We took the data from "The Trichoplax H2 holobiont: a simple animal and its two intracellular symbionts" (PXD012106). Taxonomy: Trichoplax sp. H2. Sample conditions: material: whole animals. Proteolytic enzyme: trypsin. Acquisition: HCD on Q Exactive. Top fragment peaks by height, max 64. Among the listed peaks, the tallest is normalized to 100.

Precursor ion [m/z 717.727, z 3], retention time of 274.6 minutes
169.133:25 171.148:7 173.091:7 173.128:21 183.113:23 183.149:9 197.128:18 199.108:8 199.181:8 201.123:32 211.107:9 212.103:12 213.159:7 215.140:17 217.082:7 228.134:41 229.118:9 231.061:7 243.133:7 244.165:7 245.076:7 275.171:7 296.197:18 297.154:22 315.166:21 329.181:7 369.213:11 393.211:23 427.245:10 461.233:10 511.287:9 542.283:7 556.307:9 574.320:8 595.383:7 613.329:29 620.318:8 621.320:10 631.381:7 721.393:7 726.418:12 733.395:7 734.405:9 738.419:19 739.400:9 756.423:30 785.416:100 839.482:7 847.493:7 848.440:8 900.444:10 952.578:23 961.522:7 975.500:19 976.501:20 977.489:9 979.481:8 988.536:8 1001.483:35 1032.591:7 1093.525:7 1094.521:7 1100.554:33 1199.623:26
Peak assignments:
ion	m/z
y8	785.416
b2	228.134
y10	1001.483
y11	1100.554
internal-SI	201.123
b7	756.423
y12	1199.623
internal-PV-CO	169.133
y8++	393.211
internal-SI-H2O	183.113
b3-H2O	297.154
internal-SI-CO	173.128
b3	315.166
b7-H2O	738.419
internal-PV	197.128
internal-PVV	296.197
internal-LT	215.140
internal-NP	212.103
y5	461.233
y9	900.444
b2-NH3	211.107
y6-H2O	556.307
b7-NH3	739.400
y6	574.320
internal-LTN	329.181
internal-TD	217.082
y3	275.171
Rank 1: LNSILTNPVVVTDPNLGEAGK 99%
PTMs: none
Theoretical neutral mass: 2150.1583 Da
Matched intensity: 63%
Backbone bonds with an ion: 11 of 20
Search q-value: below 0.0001
Source protein: Extracellular Endonuclease subunit A domain-containing protein (TRIADDRAFT_58868, B3S3W3)
Location: 378-398
Stretches of unproven order: L1-N2, I4-N7, P8-V9, P14-N15, G17-E18, A19-K21
Further peaks fit a co-eluting peptide: LPTGILLIGPPGTGK (2+), giving b4 369.213, b6 595.383, y7 613.329, y8 726.418, y10 952.578